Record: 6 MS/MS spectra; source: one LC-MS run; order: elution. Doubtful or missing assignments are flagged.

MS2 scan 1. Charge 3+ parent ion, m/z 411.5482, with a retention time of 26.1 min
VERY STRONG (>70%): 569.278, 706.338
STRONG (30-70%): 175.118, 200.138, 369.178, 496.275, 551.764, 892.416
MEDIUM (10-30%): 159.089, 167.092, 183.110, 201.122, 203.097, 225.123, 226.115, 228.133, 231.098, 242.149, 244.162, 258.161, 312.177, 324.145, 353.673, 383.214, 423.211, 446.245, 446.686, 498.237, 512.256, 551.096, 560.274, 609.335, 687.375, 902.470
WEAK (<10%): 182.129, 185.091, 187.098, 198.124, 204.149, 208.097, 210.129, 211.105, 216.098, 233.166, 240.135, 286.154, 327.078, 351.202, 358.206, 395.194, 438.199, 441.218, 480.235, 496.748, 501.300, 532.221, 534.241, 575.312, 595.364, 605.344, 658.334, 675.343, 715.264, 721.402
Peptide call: IQVWH(cam)AEHR
Probability correct: 50%
Alternatives: IQVWHAE(cam)HR 25%
Positional isomers that this scan does not fully resolve.
Annotation, assuming the first: 706.338 [y5+] | 892.416 [y6+] | 551.764 [y8-NH3++] | 175.118 [y1+] | 159.089 [immonium W] | 242.149 [b2+] | 353.673 [y5++] | 512.256 [y4+] | 560.274 [y8++] | 312.177 [y2+] | 423.211 [y3-H2O+] | 225.123 [b2-NH3+] | 532.221 [H(cam)AEH internal] | 438.199 [y6-NH3++] | 441.218 [y3+] | 480.235 [VWH(cam) internal]

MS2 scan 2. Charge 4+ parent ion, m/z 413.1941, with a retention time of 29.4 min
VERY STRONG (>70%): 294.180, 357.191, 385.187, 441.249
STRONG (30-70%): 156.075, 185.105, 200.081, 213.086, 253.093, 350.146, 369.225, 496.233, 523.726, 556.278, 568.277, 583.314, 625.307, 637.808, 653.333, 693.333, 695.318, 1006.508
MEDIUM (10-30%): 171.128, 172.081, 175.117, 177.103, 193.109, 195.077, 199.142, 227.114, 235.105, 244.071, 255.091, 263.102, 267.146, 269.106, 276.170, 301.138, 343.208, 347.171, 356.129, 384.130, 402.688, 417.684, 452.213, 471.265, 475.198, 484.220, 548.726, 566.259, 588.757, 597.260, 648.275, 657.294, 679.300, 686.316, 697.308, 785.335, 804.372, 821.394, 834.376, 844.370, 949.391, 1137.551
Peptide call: YPDHMK(cam)QHDFFK
Probability correct: 65%
Alternatives: YPDH(cam)MKQHDFFK 5%
Positional isomers that this scan does not fully resolve.
Annotation, assuming the first: 294.180 [y2+] | 441.249 [y3+] | 556.278 [y4+] | 693.333 [y5+] | 637.808 [y9++] | 695.318 [y10++] | 350.146 [PDH internal] | 1006.508 [y7+] | 496.233 [y11+++] | 1137.551 [y8+] | 821.394 [y6+] | 804.372 [y6-NH3+] | 276.170 [y2-H2O+] | 402.688 [y6-NH3++] | 686.316 [y10-H2O++] | 347.171 [y5++]

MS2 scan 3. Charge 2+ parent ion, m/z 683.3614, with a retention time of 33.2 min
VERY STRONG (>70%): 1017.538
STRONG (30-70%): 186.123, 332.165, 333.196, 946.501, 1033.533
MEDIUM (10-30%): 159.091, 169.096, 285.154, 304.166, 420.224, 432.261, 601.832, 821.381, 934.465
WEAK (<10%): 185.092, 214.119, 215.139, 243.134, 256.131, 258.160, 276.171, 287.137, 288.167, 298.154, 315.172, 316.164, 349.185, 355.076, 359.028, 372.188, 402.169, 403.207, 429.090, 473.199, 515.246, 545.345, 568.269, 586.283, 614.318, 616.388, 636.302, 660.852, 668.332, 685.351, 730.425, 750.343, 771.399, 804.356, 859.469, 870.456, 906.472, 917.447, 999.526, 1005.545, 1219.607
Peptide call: YK(cam)ASENAIVWK
Probability correct: 70%
Alternatives: n/a
Annotation: 1017.538 [y9+] | 333.196 [y2+] | 1033.533 [b9+] | 946.501 [y8+] | 934.465 [b8+] | 821.381 [b7+] | 432.261 [y3+] | 159.091 [immonium W] | 420.224 [b3+] | 601.832 [y10++] | 349.185 [b2+] | 316.164 [y2-NH3+] | 859.469 [y7+] | 730.425 [y6+] | 750.343 [b6+] | 906.472 [a8+] | 545.345 [y4+] | 1219.607 [b10+] | 917.447 [b8-NH3+] | 999.526 [y9-H2O+] | 804.356 [b7-NH3+] | 636.302 [b5+] | 1005.545 [a9+] | 616.388 [y5+]

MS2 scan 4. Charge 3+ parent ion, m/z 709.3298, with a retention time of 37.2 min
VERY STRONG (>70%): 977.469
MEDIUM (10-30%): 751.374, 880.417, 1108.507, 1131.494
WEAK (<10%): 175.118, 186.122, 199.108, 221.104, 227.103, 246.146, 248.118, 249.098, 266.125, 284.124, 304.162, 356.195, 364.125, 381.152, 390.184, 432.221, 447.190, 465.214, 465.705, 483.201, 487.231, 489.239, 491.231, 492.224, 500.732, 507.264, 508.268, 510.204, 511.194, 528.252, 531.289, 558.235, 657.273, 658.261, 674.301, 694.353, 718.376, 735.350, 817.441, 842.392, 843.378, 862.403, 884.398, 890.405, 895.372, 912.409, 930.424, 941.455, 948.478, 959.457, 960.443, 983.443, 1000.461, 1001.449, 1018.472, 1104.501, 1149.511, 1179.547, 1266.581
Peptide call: QHDFFK(cam)SAMPEGYVQER
Probability correct: 75%
Alternatives: n/a
Annotation: 977.469 [y8+] | 751.374 [y6+] | 880.417 [y7+] | 1108.507 [y9+] | 1001.449 [b8-NH3+] | 489.239 [y8++] | 249.098 [b2-NH3+] | 1266.581 [y11+] | 1179.547 [y10+] | 531.289 [y4+] | 500.732 [b8-H2O++] | 1149.511 [b9+] | 227.103 [PE internal] | 694.353 [y5+] | 511.194 [b4-NH3+] | 199.108 [PE-CO internal] | 364.125 [b3-NH3+] | 432.221 [y3+] | 1018.472 [b8+] | 1000.461 [b8-H2O+] | 843.378 [b6-NH3+] | 248.118 [b2-H2O+] | 959.457 [y8-H2O+] | 465.214 [b7-H2O++] | 266.125 [b2+] | 284.124 [PEG internal] | 657.273 [b5-H2O+] | 175.118 [y1+] | 862.403 [y7-H2O+] | 842.392 [b6-H2O+] | 447.190 [PEGY internal] | 381.152 [b3+] | 658.261 [b5-NH3+] | 960.443 [y8-NH3+] | 304.162 [y2+] | 465.705 [b7-NH3++]

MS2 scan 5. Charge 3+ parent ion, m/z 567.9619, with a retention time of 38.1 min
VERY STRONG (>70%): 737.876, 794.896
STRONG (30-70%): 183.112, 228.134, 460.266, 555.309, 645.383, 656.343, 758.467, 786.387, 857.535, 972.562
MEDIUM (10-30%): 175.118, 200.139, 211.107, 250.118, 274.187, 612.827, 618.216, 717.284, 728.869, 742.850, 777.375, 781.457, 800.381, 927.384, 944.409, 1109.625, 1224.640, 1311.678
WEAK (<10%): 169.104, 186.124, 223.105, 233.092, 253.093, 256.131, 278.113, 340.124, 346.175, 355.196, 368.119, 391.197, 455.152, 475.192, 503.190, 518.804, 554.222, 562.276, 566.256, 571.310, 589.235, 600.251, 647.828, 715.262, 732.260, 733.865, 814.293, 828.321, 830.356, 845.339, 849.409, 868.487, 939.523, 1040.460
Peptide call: LNYSDHDVIK(cam)WVR
Probability correct: 90%
Alternatives: n/a
Annotation: 737.876 [y11++] | 794.896 [y12++] | 972.562 [y7+] | 228.134 [b2+] | 645.383 [y4+] | 656.343 [y10++] | 758.467 [y5+] | 460.266 [y3+] | 857.535 [y6+] | 786.387 [y12-NH3++] | 555.309 [y8++] | 211.107 [b2-NH3+] | 250.118 [NY-CO internal] | 175.118 [y1+] | 612.827 [y9++] | 200.139 [a2+] | 1311.678 [y10+] | 1109.625 [y8+] | 1224.640 [y9+] | 944.409 [b8+] | 274.187 [y2+] | 728.869 [y11-H2O++] | 927.384 [b8-NH3+] | 455.152 [SDHD internal] | 278.113 [NY internal] | 253.093 [DH internal] | 828.321 [b7-NH3+] | 845.339 [b7+] | 503.190 [YSDH internal] | 340.124 [SDH internal] | 391.197 [b3+] | 368.119 [DHD internal] | 1040.460 [b9-NH3+] | 647.828 [y10-NH3++]

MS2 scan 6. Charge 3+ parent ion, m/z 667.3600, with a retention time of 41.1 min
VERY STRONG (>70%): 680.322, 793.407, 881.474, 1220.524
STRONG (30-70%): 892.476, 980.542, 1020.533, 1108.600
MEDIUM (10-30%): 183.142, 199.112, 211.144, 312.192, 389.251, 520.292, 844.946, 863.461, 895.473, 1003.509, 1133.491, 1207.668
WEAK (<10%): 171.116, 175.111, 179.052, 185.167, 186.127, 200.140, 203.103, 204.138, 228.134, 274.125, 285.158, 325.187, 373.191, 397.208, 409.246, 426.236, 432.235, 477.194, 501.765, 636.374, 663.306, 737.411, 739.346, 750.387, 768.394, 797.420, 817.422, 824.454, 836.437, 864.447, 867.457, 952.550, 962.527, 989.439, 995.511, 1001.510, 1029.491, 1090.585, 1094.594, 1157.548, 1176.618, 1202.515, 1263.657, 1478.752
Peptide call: IPTPLNTSGVQVIC(cam)MK(cam)GK
Probability correct: 65%
Alternatives: IPTPLNTSGVQVIC(cam)MKGK(cam) 5%
Positional isomers that this scan does not fully resolve.
Annotation, assuming the first: 793.407 [y6+] | 680.322 [y5+] | 881.474 [b9+] | 892.476 [y7+] | 980.542 [b10+] | 1108.600 [b11+] | 1020.533 [y8+] | 844.946 [y15++] | 520.292 [y4+] | 1207.668 [b12+] | 1003.509 [y8-NH3+] | 389.251 [y3+] | 211.144 [b2+] | 863.461 [b9-H2O+] | 895.473 [y16++] | 312.192 [b3+] | 1263.657 [y11+] | 824.454 [b8+] | 1176.618 [y10+] | 962.527 [b10-H2O+] | 228.134 [LN internal] | 952.550 [a10+] | 200.140 [LN-CO internal] | 636.374 [b6+] | 397.208 [y6++] | 1090.585 [b11-H2O+] | 325.187 [PLN internal] | 1478.752 [y13+] | 426.236 [TPLN internal] | 864.447 [b9-NH3+] | 409.246 [b4+] | 274.125 [IC(cam) internal] | 477.194 [C(cam)MK(cam) internal] | 285.158 [GVQ internal] | 836.437 [y15-NH3++] | 373.191 [VIC(cam) internal]

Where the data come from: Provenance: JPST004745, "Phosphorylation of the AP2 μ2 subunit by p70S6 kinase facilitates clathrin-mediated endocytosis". Sample origin: Rattus rattus. The study asks whether p70S6 kinase phosphorylates the μ2 subunit (Ap2m1) of the endocytic adaptor complex AP2. The enzyme used for digestion was trypsin. The experiment used LTQ Orbitrap Elite as its mass spectrometer.